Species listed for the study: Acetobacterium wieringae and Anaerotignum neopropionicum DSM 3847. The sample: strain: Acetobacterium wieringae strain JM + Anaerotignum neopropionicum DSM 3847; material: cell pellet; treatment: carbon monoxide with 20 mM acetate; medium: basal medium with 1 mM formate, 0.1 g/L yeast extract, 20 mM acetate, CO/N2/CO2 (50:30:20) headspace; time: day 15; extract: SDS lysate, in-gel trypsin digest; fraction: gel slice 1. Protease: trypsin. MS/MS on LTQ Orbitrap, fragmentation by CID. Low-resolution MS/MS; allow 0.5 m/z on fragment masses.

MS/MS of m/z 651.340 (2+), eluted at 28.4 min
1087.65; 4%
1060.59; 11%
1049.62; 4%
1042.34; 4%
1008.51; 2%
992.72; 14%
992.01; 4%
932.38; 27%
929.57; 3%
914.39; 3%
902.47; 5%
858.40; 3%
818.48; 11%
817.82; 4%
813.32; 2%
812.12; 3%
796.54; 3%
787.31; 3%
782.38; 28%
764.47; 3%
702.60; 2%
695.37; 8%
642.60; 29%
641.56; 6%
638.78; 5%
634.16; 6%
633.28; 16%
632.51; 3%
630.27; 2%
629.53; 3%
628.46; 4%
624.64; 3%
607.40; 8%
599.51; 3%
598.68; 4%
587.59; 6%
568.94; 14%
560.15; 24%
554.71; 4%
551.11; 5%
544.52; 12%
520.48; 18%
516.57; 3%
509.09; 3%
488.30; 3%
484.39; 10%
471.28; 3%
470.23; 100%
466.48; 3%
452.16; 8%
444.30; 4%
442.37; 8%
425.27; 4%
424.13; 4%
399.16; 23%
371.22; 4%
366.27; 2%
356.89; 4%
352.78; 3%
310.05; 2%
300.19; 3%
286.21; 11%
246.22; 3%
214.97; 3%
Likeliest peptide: AGIKNPNSPIGSF
P(correct): 90%
Molecular formula: C58H92N16O18; Explained intensity: 35%; Cleavages seen: 8 of 12; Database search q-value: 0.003; Organism: Acetobacterium wieringae; Precursor neutral mass: 1300.665 Da; Peptide ends: one end was not made by the enzyme; Order not fixed by the main ion series: A1-I3, P6-N7, P9-I10
Identified fragments:
- 642.60: prec-H2O++
- 782.38: b_8
- 932.38: y_9
- 520.48: y_5
- 992.72: b_10
- 568.94: b_12++
- 818.48: y_8
- 1060.59: y_10
- 484.39: b_5
- 695.37: b_7
- 607.40: y_6
- 1049.62: b_11
- 764.47: b_8-H2O
- 466.48: b_5-H2O